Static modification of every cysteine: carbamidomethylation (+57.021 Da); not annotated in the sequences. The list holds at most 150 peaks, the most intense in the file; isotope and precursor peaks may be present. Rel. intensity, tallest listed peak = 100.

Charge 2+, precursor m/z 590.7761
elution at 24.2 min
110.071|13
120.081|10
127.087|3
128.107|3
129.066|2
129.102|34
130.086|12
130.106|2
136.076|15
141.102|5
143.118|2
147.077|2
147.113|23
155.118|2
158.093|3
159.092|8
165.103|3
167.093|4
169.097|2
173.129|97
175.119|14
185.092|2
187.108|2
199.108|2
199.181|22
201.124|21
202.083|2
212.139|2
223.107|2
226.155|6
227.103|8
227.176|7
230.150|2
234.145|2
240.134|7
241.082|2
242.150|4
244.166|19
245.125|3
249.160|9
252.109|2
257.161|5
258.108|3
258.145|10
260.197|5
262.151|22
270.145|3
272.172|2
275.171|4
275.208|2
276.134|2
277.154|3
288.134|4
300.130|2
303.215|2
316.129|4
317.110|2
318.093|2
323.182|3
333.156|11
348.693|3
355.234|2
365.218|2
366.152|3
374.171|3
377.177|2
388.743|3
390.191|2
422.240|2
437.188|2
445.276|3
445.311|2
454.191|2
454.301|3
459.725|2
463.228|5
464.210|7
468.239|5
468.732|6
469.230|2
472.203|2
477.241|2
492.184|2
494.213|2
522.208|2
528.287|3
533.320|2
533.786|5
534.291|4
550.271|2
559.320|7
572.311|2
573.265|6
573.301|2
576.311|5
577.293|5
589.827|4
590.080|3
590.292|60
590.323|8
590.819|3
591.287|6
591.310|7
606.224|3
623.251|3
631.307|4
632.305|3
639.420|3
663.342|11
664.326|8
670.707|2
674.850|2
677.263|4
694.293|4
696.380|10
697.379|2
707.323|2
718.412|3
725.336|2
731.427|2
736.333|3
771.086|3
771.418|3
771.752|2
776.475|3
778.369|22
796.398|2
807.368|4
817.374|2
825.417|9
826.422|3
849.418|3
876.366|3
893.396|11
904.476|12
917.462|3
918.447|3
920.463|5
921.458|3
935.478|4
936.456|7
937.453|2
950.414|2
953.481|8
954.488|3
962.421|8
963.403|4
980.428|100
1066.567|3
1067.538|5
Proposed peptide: TVSDNSLSN(+0.98)SR
Conf.: strong, 90%
Other contenders: TVSDN(+0.98)SLSNSR (very weak, 10%)
The site of the modification is ambiguous.
Mods: deamidation on N9 | Formula: C45H77N15O22 | Theoretical neutral mass: 1179.5368 Da | Mass error: +0.8 ppm | Cleavages seen: 9 of 10 | Protein's organism: Homo sapiens | Residues whose order the peaks leave open: T1-V2
Peak identities (first sequence):
- 175.119: y1
- 262.151: y2
- 377.177: y3
- 464.210: y4
- 577.293: y5
- 664.326: y6
- 778.369: y7
- 893.396: y8
- 980.428: y9
- 201.124: b2
- 158.093: y1-17
- 245.125: y2-17
- 876.366: y8-17
- 962.421: y9-18
- 963.403: y9-17
- 270.145: b3-18
- 173.129: a2
- 169.097: int. VS-18
- 187.108: int. VS
- 202.083: int. NS
- 317.110: int. SDN

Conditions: The material is from Homo sapiens. Recorded for this sample: clinical group: histologically normal; time: adult; material: natural killer cells; extract: SDS-PAGE gel protein fractionation; method: gel fractionation, LTQ Orbitrap Elite; fraction: 12. Protease for the digest: trypsin. Fragmentation method: HCD.